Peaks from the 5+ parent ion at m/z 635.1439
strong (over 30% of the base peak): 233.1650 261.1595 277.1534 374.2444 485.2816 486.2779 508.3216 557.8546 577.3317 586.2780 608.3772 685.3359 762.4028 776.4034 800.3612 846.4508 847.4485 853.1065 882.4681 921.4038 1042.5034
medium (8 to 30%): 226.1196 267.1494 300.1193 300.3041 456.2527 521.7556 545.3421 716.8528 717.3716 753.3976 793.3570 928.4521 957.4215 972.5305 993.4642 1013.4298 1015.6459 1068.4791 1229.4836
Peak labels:
y4	545.3421
y8	1015.6459
y8++	508.3216
y9++ +V	557.8546
y10++ +T	608.3772
y22+++	853.1065
b2 +LF	261.1595
b3 +I	374.2444
a2	233.1650
Possible identities:
* LFILQGPEEDREAESELTVTQLKELRK | very likely
Modified residues: none | Molecular formula: C139H231N37O47 | Calculated monoisotopic mass: 3170.6823 Da | Cleavages seen: 7 of 26 | Protein: Solute carrier family 4 (anion exchanger), member 1, adaptor protein (Slc4a1ap, E9PX68) | Neutral mass: 3170.683 Da | Order not shown by the fragments: L1-F2, L4-Q5, G6-L17, T20-K23, E24-K27

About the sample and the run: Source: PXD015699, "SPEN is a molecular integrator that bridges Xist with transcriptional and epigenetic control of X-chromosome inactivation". Sampled organism(s): Mus musculus. Sample details: material: nuclear extract; extract: GFP-trap immunoprecipitate. Digestion protease: trypsin. Fragment spectra were generated by HCD and measured on Q Exactive HF-X.